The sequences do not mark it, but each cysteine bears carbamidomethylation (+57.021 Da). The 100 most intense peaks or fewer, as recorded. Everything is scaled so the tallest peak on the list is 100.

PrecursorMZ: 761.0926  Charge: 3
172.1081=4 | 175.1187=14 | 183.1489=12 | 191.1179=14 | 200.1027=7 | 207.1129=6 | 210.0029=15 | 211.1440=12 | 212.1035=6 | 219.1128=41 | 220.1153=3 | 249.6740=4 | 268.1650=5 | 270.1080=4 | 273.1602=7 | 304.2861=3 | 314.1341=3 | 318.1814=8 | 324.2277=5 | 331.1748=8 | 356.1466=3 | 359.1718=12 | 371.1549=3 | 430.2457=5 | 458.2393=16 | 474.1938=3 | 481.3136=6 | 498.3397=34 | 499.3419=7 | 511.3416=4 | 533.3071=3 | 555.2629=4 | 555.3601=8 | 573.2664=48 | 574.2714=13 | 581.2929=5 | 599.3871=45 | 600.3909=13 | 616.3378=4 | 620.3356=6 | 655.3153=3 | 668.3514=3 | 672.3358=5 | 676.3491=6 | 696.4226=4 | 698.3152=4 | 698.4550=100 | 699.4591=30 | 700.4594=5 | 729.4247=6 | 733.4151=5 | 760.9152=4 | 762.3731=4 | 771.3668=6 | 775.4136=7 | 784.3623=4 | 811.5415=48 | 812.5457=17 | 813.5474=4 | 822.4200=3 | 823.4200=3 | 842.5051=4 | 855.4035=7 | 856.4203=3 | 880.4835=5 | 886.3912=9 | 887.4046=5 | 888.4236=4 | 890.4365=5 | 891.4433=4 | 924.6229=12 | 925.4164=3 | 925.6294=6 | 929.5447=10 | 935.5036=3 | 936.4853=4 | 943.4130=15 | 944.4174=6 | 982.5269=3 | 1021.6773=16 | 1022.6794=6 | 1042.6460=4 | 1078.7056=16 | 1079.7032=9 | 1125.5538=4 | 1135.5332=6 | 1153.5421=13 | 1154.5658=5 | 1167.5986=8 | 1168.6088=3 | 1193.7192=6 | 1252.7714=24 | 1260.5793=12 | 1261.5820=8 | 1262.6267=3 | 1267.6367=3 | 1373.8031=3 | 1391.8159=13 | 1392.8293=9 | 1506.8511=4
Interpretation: FAVPGGFVDPTDGPLIVTPILR (0.99)
Modifications: none; Precursor mass error: +1.8 ppm; Backbone bonds with an ion: 14 of 21; Protein's organism: Toxoplasma gondii; Observed mass: 2280.256 Da
Identified fragments: 175.1187 = y(1) | 183.1489 = int PL-CO | 191.1179 = a(2) | 211.1440 = int PL | 212.1035 = int PGG | 219.1128 = b(2) | 220.1153 = b(2) isotope | 249.6740 = y(4)++ | 268.1650 = int AVP | 270.1080 = int DGP | 314.1341 = int DPT | 318.1814 = b(3) | 324.2277 = int PLI | 359.1718 = int PGGF | 371.1549 = int PTDG | 458.2393 = int PGGFV | 481.3136 = y(4)-NH3 | 498.3397 = y(4) | 499.3419 = y(4) isotope | 511.3416 = y(9)++ | 573.2664 = int PGGFVD | 574.2714 = int PGGFVD isotope | 581.2929 = int PTDGPL | 599.3871 = y(5) | 600.3909 = y(5) isotope | 676.3491 = b(7) | 696.4226 = y(13)++ | 698.4550 = y(6) | 699.4591 = y(6) isotope | 700.4594 = y(6) 2nd isotope | 775.4136 = b(8) | 811.5415 = y(7) | 812.5457 = y(7) isotope | 813.5474 = y(7) 2nd isotope | 890.4365 = b(9) | 891.4433 = b(9) isotope | 924.6229 = y(8) | 925.6294 = y(8) isotope | 1021.6773 = y(9) | 1022.6794 = y(9) isotope | 1078.7056 = y(10) | 1079.7032 = y(10) isotope | 1193.7192 = y(11) | 1260.5793 = b(13) | 1261.5820 = b(13) isotope | 1373.8031 = y(13)-H2O | 1391.8159 = y(13) | 1392.8293 = y(13) isotope | 1506.8511 = y(14)

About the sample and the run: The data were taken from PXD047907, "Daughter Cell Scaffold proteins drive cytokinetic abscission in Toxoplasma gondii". Taxon: Toxoplasma gondii GT1. The sample: material: tachyzoites. The sample was digested using trypsin. The spectra were recorded on Q Exactive.